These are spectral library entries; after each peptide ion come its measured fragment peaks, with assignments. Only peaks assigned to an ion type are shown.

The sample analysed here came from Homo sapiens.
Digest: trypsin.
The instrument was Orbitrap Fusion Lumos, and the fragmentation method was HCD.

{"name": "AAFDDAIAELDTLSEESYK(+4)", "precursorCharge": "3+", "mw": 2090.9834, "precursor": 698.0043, "peaks": [[120.081, 41, "imm F"], [136.076, 45, "imm Y"], [143.082, 18, "b2"], [201.088, 24, "internal AE"], [217.083, 19, "internal DT"], [229.119, 15, "internal LD"], [302.099, 20, "internal DDA"], [314.202, 15, "y2"], [378.130, 19, "internal FDD"], [401.234, 26, "y3"], [449.168, 20, "internal AFDD"], [520.206, 14, "b5"], [530.281, 16, "y4"], [591.243, 30, "b6"], [659.319, 25, "y5"], [704.327, 25, "b7"], [746.353, 100, "y6"], [775.365, 13, "b8"], [859.439, 32, "y7"], [960.485, 29, "y8"], [1057.501, 15, "y9-H2O"], [1075.511, 35, "y9"]]}
Confidence in the match: 99%